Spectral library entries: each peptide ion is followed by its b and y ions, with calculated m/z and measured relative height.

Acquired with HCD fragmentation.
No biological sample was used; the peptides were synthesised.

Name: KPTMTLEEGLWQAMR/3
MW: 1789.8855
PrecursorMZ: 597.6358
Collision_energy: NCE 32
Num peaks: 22
175.119 212 y1
226.155 33 b2
306.159 104 y2
327.203 22 b3
346.171 102 y5++
377.197 378 y3
401.212 14 b7++
458.243 25 b4
465.734 15 b8++
494.244 24 b9++
505.255 607 y4
559.291 112 b5
691.334 999 y5
801.417 187 b7
804.419 99 y6
861.440 195 y7
930.460 51 b8
987.482 380 b9
990.483 96 y8
1100.566 195 b10
1119.525 17 y9
1286.645 17 b11

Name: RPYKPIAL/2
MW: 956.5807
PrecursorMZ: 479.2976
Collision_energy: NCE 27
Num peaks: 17
132.102 160 y1
203.139 502 y2
254.161 88 b2
316.223 19 y3
321.690 296 b5++
378.232 999 b6++
401.247 29 y7++
413.276 198 y4
413.750 958 b7++
417.224 147 b3
541.371 38 y5
545.319 743 b4
642.372 51 b5
704.434 15 y6
755.456 594 b6
801.487 82 y7
826.493 90 b7

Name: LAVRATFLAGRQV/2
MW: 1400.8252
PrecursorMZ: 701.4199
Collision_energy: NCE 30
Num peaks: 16
185.128 195 b2
246.145 192 y2
440.298 136 b4
459.267 183 y4
530.305 121 y5
559.825 80 y10++
578.851 999 b11++
642.880 309 b12++
643.389 411 y6
759.451 105 b7
790.457 122 y7
872.535 357 b8
891.505 170 y8
943.572 229 b9
962.542 350 y9
1000.594 98 b10

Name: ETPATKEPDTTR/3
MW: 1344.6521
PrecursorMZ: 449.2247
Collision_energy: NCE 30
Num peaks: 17
175.119 75 y1
231.098 141 b2
276.167 50 y2
295.151 422 y5++
377.214 309 y3
423.719 169 y7++
474.243 359 y8++
492.241 194 y4
509.762 605 y9++
558.288 938 y10++
589.294 999 y5
608.812 10 y11++
628.330 14 b6
718.337 407 y6
846.432 165 y7
947.479 158 y8
1018.516 56 y9

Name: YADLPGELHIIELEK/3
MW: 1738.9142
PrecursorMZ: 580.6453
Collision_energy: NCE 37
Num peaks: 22
147.113 339 y1
235.108 469 b2
276.155 197 y2
350.135 856 b3
389.239 216 y3
441.258 101 y7++
463.219 9 b4
497.800 56 y8++
518.282 195 y4
562.322 28 y9++
590.832 157 y10++
631.366 323 y5
639.359 999 y11++
695.901 46 y12++
744.450 268 y6
753.414 15 y13++
788.933 6 y14++
881.509 319 y7
994.593 110 y8
1123.636 33 y9
1180.657 146 y10
1277.710 193 y11

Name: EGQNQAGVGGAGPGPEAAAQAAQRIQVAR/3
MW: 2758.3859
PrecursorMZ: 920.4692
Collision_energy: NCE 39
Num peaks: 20
175.119 999 y1
187.071 103 b2
246.156 133 y2
315.130 169 b3
345.224 148 y3
429.173 123 b4
473.283 112 y4
557.231 108 b5
586.367 173 y5
677.389 405 y13++
790.437 144 y15++
818.948 131 y16++
867.474 554 y17++
895.985 455 y18++
931.503 92 y19++
960.014 199 y20++
988.525 985 y21++
1038.059 140 y22++
1066.570 632 y23++
1102.088 344 y24++

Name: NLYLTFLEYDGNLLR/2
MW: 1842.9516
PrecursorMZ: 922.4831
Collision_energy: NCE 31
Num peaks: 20
175.119 159 y1
228.134 475 b2
288.203 58 y2
391.198 999 b3
401.287 36 y3
504.282 65 b4
515.330 30 y4
572.352 649 y5
605.329 80 b5
687.378 170 y6
752.398 50 b6
850.442 490 y7
865.462 13 y14++
865.482 13 b7
979.484 706 y8
1092.568 695 y9
1239.637 605 y10
1340.684 782 y11
1453.769 318 y12
1616.832 108 y13

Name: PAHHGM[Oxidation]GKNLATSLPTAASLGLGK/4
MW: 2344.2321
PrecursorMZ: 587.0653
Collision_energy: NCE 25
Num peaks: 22
147.113 47 y1
169.097 30 b2
204.134 37 y2
306.156 22 b3
374.240 67 y4
440.216 90 b13+++
457.769 999 y10++
477.910 121 b14+++
514.311 45 y11++
530.261 42 b10++
543.944 49 b16+++
565.780 36 b11++
574.356 157 y6
591.302 38 b18+++
616.304 62 b12++
645.393 180 y7
659.820 338 b13++
716.362 797 b14++
815.412 58 b16++
817.478 169 y9
850.930 47 b17++
914.531 394 y10

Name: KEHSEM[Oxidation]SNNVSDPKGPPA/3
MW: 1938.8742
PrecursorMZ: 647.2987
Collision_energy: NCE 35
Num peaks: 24
187.108 238 y2
258.145 34 b2
283.668 56 y6++
284.160 372 y3
341.182 208 y4
379.661 39 b6++
395.204 109 b3
423.177 23 b7++
469.277 50 y5
480.198 124 b8++
482.236 25 b4
537.219 528 b9++
566.330 999 y6
586.754 135 b10++
611.278 58 b5
630.270 37 b11++
681.357 102 y7
758.314 68 b6
768.389 485 y8
845.346 28 b7
867.457 86 y9
959.389 55 b8
981.500 51 y10
1073.432 111 b9